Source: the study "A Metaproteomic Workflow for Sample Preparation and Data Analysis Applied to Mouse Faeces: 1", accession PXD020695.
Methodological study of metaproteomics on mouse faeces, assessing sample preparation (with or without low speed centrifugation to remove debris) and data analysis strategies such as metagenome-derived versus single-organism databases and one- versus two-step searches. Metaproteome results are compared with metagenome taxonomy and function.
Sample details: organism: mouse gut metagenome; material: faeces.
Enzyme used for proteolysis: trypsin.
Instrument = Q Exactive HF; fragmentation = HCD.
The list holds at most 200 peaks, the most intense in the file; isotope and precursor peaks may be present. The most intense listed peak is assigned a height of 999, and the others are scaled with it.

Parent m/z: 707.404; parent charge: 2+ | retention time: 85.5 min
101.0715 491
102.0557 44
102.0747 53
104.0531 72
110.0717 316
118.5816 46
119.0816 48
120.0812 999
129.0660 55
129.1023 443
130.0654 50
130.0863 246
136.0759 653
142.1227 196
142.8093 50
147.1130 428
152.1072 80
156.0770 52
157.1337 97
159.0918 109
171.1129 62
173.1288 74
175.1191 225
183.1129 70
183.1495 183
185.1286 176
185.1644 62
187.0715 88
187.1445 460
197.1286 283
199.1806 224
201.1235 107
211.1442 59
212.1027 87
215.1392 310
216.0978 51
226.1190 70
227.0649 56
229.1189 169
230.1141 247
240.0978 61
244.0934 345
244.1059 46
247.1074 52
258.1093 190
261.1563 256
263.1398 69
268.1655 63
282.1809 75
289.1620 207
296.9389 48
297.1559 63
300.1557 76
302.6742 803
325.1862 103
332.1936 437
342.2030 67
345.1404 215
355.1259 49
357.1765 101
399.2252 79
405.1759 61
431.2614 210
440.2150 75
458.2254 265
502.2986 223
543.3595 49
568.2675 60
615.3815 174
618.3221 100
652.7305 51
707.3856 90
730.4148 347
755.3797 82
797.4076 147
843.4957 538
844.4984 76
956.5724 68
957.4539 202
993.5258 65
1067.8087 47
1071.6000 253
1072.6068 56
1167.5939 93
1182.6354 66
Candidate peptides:
#1 LTQDILDLAVANK (prob. 0.99)
Mods: none
Explained intensity: 44%
Bonds covered: 11 of 12
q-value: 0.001
Measured neutral mass: 1412.793 Da
Residues the ladder does not order: L1-T2
Fragment ions: [(147.1130, "y1+"), (261.1563, "y2+"), (332.1936, "y3+"), (431.2614, "y4+"), (502.2986, "y5+"), (615.3815, "y6+"), (730.4148, "y7+"), (843.4957, "y8+"), (956.5724, "y9+"), (1071.6000, "y10+"), (215.1392, "b2+"), (458.2254, "b4+"), (129.1023, "y1-H2O+"), (130.0863, "y1-NH3+"), (1182.6354, "y11-NH3+"), (197.1286, "b2-H2O+"), (325.1862, "b3-H2O+"), (440.2150, "b4-H2O+"), (187.1445, "a2+"), (300.1557, "DLA internal"), (342.2030, "DIL internal"), (345.1404, "TQD internal"), (357.1765, "QDI internal"), (399.2252, "DLAV internal"), (101.0715, "imm. Q"), (102.0747, "imm. Q 13C"), (844.4984, "y8+ 13C"), (1072.6068, "y10+ 13C")]